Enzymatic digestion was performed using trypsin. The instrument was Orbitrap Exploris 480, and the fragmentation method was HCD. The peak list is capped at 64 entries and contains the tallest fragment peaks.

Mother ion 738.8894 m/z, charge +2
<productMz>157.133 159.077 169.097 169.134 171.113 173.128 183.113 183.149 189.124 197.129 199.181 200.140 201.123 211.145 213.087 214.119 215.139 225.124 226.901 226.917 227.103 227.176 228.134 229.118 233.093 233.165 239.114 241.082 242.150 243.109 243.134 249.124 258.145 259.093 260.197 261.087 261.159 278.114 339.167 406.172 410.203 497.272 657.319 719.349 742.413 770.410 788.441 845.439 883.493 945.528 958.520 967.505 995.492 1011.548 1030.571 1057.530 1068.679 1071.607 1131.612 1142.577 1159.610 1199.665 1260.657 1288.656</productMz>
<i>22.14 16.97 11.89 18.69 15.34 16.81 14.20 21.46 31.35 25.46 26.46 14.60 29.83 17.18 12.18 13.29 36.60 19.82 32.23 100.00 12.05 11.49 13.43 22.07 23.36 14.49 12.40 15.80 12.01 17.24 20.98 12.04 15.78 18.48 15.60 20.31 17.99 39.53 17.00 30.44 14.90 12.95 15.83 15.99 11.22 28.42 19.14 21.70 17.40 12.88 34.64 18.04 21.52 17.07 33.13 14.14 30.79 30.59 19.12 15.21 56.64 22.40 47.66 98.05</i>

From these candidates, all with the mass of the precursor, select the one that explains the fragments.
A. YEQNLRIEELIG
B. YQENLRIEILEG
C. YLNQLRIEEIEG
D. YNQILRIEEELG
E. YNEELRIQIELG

Choice D, YNQILRIEEELG. Matches among the b and y ions: 2 for A, 1 for B, 5 for C, 11 for D and 5 for E.

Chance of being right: 85%
Could also be: YNQLLRIEEELG (10%)
What each peak is (first sequence):
1288.656: b10
1159.610: b9
1260.657: a10
278.114: b2
958.520: y8
1030.571: b8
189.124: y2
1071.607: y9
406.172: b3
1199.665: y10
845.439: y7
261.087: b2-NH3
788.441: b6
1131.612: a9
171.113: y2-H2O
1142.577: b9-NH3